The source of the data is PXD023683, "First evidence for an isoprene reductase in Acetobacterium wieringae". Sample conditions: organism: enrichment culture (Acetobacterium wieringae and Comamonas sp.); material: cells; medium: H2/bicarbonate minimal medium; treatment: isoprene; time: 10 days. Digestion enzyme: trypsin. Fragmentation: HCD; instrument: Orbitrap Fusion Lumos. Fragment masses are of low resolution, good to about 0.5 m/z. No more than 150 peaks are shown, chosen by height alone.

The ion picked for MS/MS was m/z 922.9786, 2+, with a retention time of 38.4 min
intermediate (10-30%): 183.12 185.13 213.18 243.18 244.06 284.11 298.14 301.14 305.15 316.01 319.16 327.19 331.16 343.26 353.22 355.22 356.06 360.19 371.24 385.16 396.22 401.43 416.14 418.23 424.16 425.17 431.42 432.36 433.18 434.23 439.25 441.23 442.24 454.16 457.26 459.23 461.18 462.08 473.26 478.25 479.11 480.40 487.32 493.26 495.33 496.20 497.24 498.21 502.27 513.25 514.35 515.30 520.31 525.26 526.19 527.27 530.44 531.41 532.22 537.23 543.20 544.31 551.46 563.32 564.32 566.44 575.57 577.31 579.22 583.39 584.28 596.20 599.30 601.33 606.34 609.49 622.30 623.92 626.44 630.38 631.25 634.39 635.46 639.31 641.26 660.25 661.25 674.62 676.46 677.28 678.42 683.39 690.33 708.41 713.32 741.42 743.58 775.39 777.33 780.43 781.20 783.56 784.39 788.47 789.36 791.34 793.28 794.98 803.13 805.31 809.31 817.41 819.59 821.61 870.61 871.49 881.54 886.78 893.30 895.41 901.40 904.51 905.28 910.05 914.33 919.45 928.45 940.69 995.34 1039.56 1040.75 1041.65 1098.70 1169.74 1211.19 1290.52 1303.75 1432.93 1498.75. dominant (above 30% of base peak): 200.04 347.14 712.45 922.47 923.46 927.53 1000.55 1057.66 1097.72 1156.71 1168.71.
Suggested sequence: [Carbamyl]-GVFSNEAGLGSAPIAAAAAK (fairly confident, 90%)
Modified residues: carbamylation on the N-terminus
Molecular formula: C80H129N23O27
Calculated mass: 1843.9428 Da
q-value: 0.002
Order not fixed by the main ion series: G1-V2, N5-E6, P13-I14, A17-K20
Matched peaks: {"360.19": "y_4", "502.27": "y_6", "712.45": "y_8", "783.56": "y_9", "870.61": "y_10", "927.53": "y_11", "1097.72": "y_13", "1168.71": "y_14", "1498.75": "y_17", "200.04": "b_2", "347.14": "b_3", "434.23": "b_4", "677.28": "b_6", "805.31": "b_8", "416.14": "b_4-H2O", "660.25": "b_6-NH3", "901.40": "b_9-NH3", "319.16": "a_3", "777.33": "a_8", "678.42": "b_6 iso1", "713.32": "y_8 iso1", "871.49": "y_10 iso1", "928.45": "y_11 iso1", "1098.70": "y_13 iso1", "1169.74": "y_14 iso1"}